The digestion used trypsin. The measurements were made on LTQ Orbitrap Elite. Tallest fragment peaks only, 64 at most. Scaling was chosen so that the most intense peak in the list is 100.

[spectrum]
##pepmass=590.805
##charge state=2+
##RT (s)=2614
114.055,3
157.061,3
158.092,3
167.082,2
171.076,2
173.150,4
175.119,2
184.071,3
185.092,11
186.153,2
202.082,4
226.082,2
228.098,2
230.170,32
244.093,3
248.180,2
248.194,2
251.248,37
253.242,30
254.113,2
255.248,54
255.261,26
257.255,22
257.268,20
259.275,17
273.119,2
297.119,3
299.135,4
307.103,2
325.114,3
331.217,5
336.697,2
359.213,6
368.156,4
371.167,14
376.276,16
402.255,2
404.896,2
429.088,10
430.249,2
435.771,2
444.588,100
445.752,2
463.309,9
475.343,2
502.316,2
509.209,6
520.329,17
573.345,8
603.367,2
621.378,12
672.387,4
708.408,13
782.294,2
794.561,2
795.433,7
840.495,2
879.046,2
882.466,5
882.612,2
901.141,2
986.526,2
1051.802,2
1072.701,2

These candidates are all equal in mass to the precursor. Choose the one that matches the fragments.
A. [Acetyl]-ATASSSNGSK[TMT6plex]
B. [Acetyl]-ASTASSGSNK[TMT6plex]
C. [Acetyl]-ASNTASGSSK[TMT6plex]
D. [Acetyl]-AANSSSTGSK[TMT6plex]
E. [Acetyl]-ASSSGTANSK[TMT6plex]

Best fit: D
Matched fragment ions of the b and y series: 4 for A, 2 for B, 3 for C, 10 for D and 3 for E.

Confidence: 99%
Peak labels: 230.170 -> whole tag | 520.329 -> y3 | 376.276 -> y1 | 708.408 -> y5 | 621.378 -> y4 | 185.092 -> b2 | 463.309 -> y2 | 795.433 -> y6 | 882.466 -> y7 | 299.135 -> b3 | 368.156 -> b4-H2O | 114.055 -> b1 | 603.367 -> y4-H2O | 502.316 -> y3-H2O | 167.082 -> b2-H2O